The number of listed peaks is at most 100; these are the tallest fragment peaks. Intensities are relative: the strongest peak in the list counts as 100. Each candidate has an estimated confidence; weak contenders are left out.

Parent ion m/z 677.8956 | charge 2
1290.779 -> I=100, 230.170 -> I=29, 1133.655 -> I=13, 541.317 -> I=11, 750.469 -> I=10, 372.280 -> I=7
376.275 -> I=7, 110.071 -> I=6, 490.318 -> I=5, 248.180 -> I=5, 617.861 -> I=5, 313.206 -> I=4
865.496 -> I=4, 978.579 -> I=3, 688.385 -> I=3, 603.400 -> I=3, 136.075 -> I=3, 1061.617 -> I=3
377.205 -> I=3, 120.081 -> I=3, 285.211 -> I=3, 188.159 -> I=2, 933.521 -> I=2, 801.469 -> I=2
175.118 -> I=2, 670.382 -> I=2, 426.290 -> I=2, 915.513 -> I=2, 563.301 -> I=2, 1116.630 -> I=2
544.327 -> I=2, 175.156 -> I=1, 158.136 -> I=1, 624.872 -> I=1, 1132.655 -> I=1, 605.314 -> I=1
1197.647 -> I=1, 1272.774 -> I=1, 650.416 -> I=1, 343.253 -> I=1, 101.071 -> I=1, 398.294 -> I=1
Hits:
1) [TMT6plex]-M[Oxidation]IDFLNK[TMT6plex] | good
Mods: a TMT 6/10/11-plex tag on the N-terminus, oxidation on M1 and a TMT 6/10/11-plex tag on K7
Chemical formula: C56[13C]8H105N11[15N]2O16S
Calculated monoisotopic mass: 1353.7732 Da
Share of listed intensity explained: 33%
Bonds covered: 6 of 6
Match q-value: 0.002
Measured neutral mass: 1353.777 Da
Order taken from the database: none
Peak annotations: 376.275 = y1; 490.318 = y2; 603.400 = y3; 750.469 = y4; 865.496 = y5; 978.579 = y6; 377.205 = b1; 605.314 = b3; 426.290 = b2-CH4SO; 541.317 = b3-CH4SO; 688.385 = b4-CH4SO; 801.469 = b5-CH4SO; 915.513 = b6-CH4SO; 120.081 = imm. F; 230.170 = intact tag

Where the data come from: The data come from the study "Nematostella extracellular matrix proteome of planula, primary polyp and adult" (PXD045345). Sample source (organism): Nematostella vectensis. Sample conditions: material: decellularized mesoglea (extracellular matrix). For digestion, trypsin was used. Spectra from Q Exactive.